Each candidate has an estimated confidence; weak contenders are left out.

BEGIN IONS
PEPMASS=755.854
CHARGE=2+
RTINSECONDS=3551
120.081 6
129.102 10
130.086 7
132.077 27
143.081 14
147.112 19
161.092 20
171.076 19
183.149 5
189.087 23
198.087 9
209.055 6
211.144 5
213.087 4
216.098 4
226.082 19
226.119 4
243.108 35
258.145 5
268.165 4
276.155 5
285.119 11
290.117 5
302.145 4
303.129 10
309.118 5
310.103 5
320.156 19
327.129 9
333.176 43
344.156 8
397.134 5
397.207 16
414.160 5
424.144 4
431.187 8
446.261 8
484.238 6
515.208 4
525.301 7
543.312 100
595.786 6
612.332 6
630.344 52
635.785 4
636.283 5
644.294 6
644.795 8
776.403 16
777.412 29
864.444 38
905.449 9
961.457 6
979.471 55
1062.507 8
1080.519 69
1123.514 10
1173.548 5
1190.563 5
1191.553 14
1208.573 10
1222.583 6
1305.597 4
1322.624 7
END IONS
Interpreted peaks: y5+ = 543.312, y10+ = 1080.519, y9+ = 979.471, y6+ = 630.344, y3+ = 333.176, y8+ = 864.444, internal NQ = 243.108, y7+ = 777.412, b2+ = 189.087, a2+ = 161.092, y1+ = 147.112, b2-H2O+ = 171.076, internal PLGE = 397.207, y11-NH3+ = 1191.553, b3-H2O+ = 285.119, y1-H2O+ = 129.102, y11+ = 1208.573, b3+ = 303.129, internal TN-H2O = 198.087, y4+ = 446.261, y10-H2O+ = 1062.507, b4+ = 431.187, internal TNQ = 344.156, y1-NH3+ = 130.086, y5-H2O+ = 525.301, y12+ = 1322.624, y9-H2O+ = 961.457, F immonium = 120.081, y11-H2O++ = 595.786, y6-H2O+ = 612.332, y2+ = 276.155, internal PL = 211.144, y11-H2O+ = 1190.563, b4-NH3+ = 414.160, y2-H2O+ = 258.145, internal PL-CO = 183.149, b5-NH3+ = 515.208, internal PLG = 268.165, internal TN = 216.098, y12-NH3+ = 1305.597
Proposed peptide: STNQTDSFSPLGEK (near certain, 99%)
Modified residues: none | Molecular formula: C63H99N17O26 | Monoisotopic mass: 1509.6947 Da | Bond coverage: 12 of 13

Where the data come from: Source species: Marchantia polymorpha. Protein digestion was performed with trypsin. Which instrument and fragmentation? Orbitrap Exploris 480 and HCD.